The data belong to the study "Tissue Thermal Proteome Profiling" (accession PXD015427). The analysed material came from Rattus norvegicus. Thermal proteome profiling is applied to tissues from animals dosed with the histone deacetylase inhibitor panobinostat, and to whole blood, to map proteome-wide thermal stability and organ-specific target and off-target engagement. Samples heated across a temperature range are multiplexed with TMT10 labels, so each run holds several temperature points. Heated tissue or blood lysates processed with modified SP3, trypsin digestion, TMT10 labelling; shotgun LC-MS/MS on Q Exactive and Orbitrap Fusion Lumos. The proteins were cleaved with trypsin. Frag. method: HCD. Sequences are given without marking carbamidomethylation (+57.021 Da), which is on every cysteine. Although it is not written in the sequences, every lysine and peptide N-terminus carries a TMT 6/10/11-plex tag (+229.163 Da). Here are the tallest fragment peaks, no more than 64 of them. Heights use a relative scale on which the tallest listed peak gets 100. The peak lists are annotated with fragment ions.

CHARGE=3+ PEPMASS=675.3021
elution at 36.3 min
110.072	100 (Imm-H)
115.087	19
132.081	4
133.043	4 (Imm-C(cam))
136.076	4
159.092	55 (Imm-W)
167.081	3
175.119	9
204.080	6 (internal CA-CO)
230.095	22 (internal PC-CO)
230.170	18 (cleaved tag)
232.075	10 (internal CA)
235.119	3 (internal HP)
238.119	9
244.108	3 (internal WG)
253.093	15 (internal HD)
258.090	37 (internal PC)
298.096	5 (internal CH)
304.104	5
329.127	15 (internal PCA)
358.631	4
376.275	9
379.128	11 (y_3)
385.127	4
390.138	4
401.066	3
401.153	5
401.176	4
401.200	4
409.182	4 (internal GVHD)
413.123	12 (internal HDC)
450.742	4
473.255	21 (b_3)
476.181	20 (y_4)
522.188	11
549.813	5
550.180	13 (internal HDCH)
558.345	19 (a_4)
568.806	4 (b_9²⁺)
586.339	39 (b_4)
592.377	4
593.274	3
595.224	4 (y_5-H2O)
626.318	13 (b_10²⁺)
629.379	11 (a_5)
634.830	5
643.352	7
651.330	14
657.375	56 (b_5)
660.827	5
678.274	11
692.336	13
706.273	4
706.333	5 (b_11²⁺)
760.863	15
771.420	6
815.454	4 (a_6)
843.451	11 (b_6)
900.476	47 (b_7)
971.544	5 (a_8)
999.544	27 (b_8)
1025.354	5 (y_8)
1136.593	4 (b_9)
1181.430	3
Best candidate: GEGLAWGVHDCHPCAE
Match confidence: almost certain
Modified residues: only the fixed ones; Error: -1.7 ppm; Explained intensity: 76%; Bonds covered: 11 of 15; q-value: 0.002; Neutral mass: 2022.884 Da; Specificity: one end was not made by the enzyme